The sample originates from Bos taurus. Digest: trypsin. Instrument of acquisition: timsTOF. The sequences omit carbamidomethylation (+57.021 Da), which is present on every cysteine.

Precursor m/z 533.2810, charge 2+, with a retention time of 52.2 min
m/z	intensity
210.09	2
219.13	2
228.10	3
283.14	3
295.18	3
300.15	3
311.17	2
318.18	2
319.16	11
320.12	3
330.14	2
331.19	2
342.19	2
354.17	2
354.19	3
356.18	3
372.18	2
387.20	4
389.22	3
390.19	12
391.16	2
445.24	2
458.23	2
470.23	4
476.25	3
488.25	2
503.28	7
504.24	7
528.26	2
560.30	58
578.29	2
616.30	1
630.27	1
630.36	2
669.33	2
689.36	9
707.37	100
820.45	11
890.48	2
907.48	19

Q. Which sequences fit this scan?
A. GTSIFGLADGK (prob. 99%)

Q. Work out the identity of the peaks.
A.
228.10 b3-H2O+
318.18 internal-IFG
319.16 y3+
372.18 y4-H2O+
389.22 internal-FGLA
390.19 y4+
445.24 y9-H2O++
503.28 y5+
560.30 y6+
689.36 y7-H2O+
707.37 y7+
820.45 y8+
907.48 y9+

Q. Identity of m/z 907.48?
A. m/z 907.48 is labelled y9+, which refers to the last 9 residues (SIFGLADGK), charge 1+.

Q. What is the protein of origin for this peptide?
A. alkaline phosphatase (LOC516378, E1BJE3), residues 390 to 400; the same sequence is also encoded elsewhere (other genes: 1).

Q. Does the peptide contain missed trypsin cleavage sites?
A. No.

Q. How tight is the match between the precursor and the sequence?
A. The calculated m/z is 533.2824, so the error is -2.6 ppm.